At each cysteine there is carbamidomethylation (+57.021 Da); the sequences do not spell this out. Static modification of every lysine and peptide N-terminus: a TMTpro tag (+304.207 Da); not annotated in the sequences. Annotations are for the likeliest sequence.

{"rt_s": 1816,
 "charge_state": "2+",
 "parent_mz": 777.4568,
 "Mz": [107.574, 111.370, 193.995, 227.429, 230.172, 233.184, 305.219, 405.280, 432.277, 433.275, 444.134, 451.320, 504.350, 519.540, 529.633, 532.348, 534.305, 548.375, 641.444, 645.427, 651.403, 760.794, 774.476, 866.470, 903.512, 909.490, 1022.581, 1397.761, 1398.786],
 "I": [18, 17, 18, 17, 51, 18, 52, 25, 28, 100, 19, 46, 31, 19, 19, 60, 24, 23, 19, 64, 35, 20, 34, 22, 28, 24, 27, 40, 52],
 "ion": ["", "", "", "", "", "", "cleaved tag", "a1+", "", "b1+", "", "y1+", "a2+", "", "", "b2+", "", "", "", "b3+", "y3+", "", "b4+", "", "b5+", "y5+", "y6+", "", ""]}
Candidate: QVIEEAEK
Certainty: very strong, 99%
Close rivals: -
Elemental formula: C56[13C]14H118N12[15N]4O22 | From protein: Diacylglycerol kinase eta (Dgkh, D3YXJ0) | Residues: 627-634 | Protein's organism: Mus musculus | Residues the ladder does not order: A6-E7

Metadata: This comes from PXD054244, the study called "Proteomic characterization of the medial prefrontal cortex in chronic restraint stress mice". The sample material stems from Mus musculus. Sample conditions: material: medial prefrontal cortex. Proteolysis was carried out with trypsin. Data were collected on Orbitrap Fusion Lumos.